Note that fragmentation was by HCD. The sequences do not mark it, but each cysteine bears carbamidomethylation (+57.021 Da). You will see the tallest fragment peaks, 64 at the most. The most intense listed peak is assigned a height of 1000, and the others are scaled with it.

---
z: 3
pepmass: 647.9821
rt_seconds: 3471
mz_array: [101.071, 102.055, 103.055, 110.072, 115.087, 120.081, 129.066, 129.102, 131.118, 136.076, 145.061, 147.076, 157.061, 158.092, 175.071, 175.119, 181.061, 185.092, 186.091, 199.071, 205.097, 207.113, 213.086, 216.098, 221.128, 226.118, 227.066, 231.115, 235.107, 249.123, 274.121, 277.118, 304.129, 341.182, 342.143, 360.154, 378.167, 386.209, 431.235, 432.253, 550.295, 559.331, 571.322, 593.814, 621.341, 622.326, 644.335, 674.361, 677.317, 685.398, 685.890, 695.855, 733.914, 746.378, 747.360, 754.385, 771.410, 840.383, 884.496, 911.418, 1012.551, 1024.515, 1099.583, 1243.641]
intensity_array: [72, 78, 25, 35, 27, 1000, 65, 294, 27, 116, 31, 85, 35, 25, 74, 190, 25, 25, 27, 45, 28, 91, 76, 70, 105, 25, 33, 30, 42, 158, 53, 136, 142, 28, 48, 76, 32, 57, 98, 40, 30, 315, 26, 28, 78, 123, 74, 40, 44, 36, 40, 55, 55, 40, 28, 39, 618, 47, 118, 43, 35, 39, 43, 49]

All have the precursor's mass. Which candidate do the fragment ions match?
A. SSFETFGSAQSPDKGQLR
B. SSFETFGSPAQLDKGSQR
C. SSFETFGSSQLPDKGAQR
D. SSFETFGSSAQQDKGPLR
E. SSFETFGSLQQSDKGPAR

C: SSFETFGSSQLPDKGAQR. Series b and y, matched ions: 9 for A, 9 for B, 16 for C, 11 for D and 9 for E.

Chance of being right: 0.99
Explained peaks: 175.119 y1; 431.235 y4; 559.331 y5; 674.361 y6; 771.410 y7; 386.209 y7^2; 884.496 y8; 1012.551 y9; 1099.583 y10; 550.295 y10^2; 593.814 y11^2; 1243.641 y12; 622.326 y12^2; 695.855 y13^2; 746.378 y14^2; 175.071 b2; 158.092 y1-NH3; 754.385 y7-NH3; 157.061 b2-H2O; 304.129 b3-H2O; 147.076 a2; 129.066 int. GA; 145.061 int. GS; 185.092 int. PD-CO; 205.097 int. FG; 207.113 int. SF-CO; 213.086 int. PD; 216.098 int. SQ; 221.128 int. TF-CO; 231.115 int. TF-H2O; 235.107 int. SF; 249.123 int. TF; 277.118 int. FE; 341.182 int. PDK; 360.154 int. GSSQ; 378.167 int. FET; 101.071 imm Q; 102.055 imm E; 120.081 imm F